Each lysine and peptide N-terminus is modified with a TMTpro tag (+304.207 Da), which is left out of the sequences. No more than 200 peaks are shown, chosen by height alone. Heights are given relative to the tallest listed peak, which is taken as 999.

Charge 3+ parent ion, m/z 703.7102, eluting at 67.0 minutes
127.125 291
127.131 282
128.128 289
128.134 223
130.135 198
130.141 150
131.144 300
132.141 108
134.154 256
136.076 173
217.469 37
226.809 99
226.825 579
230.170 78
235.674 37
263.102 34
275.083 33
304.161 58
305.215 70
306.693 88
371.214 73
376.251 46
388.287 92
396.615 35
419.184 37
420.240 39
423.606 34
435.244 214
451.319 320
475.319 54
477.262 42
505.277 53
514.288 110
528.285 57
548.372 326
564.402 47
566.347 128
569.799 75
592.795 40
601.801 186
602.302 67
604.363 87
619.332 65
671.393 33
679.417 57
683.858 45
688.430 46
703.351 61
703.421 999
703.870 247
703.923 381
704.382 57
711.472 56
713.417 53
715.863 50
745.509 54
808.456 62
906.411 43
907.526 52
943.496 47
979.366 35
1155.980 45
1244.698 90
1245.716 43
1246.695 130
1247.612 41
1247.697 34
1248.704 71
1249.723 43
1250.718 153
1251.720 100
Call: GLHEAGWM[+15.9949]VEMPK
Estimated confidence: 99%
Alternatives: none close
Mods: oxidation on M8
Elemental formula: C82[13C]14H151N19[15N]4O25S2
Calculated mass: 2108.1044 Da
Error: +2.1 ppm
Cleavages seen: 10 of 12
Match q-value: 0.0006
Neutral mass: 2108.109 Da
Peak identities: 127.125 tag reporter, 127.131 tag reporter, 128.128 tag reporter, 128.134 tag reporter, 130.135 tag reporter, 130.141 tag reporter, 131.144 tag reporter, 132.141 tag reporter, 134.154 tag reporter, 305.215 whole tag, 306.693 b3(2+), 371.214 b4(2+), 435.244 b6(2+), 451.319 y1, 475.319 b2, 528.285 b7(2+), 548.372 y2, 592.795 b8-H2O(2+), 601.801 b8(2+), 602.302 b8(2+)+i, 679.417 y3, 715.863 b10(2+), 808.456 y4, 907.526 y5

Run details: Protein cleavage by trypsin. Acquisition was done on Orbitrap Fusion Lumos.